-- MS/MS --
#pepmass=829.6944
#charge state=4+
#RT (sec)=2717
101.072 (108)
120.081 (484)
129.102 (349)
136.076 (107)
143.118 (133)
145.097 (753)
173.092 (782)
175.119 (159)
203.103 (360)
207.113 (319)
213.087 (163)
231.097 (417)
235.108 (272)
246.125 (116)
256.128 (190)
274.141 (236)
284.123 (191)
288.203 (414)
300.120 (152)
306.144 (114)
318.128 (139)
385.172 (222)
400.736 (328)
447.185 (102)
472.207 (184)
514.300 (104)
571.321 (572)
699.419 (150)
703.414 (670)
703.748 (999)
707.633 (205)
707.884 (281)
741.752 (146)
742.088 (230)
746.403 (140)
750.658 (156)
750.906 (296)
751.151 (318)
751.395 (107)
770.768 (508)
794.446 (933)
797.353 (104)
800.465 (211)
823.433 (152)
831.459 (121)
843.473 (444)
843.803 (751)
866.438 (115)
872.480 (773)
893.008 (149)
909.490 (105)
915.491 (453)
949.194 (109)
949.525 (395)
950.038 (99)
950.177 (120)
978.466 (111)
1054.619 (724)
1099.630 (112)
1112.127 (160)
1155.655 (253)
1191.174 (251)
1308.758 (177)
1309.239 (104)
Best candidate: (+43.01)-VRTATESFASDPILYRPVAVALDTKGPEIR, highly likely, 90%
Molecular formula: C147H239N41O46
Monoisotopic mass: 3314.7623 Da
Intensity explained: 75%
Bonds covered: 14 of 29
Protein match: Pyruvate kinase PKM (PKM, P14618)
Location: 91-120
Organism: Homo sapiens
Measured neutral mass: 3314.748 Da
Residues the ladder does not order: V1-E6, P12-L14, Y15-L22, P27-E28
Peak identities: 703.75: y19+++ iso1, 794.45: y22+++, 173.09: int TA, 872.48: y24+++, 145.10: int TA-CO, 843.80: y23+++ iso1, 1054.62: y19++, 703.41: y19+++, 571.32: y5, 770.77: y21+++, 120.08: imm(F), 915.49: y8, 843.47: y23+++, 231.10: int TE, 288.20: y2, 203.10: int TE-CO, 400.74: y7++, 207.11: int SF-CO, 235.11: int SF, 1155.66: y21++, 1191.17: y22++, 274.14: int TAT, 742.09: y20+++ iso1, 800.47: y7, 284.12: int GPE, 256.13: int TAT-H2O, 213.09: int DP, 1112.13: y20++, 175.12: y1, 300.12: int SDP, 699.42: y6, 893.01: y16++, 741.75: y20+++, 306.14: int SFA, 136.08: imm(Y), 514.30: y4

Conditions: Taxonomy: Homo sapiens. Recorded for this sample: material: macrophage secretome; strain: primary macrophages; method: LC-MS/MS, Q Exactive. The spectra were recorded with HCD fragmentation.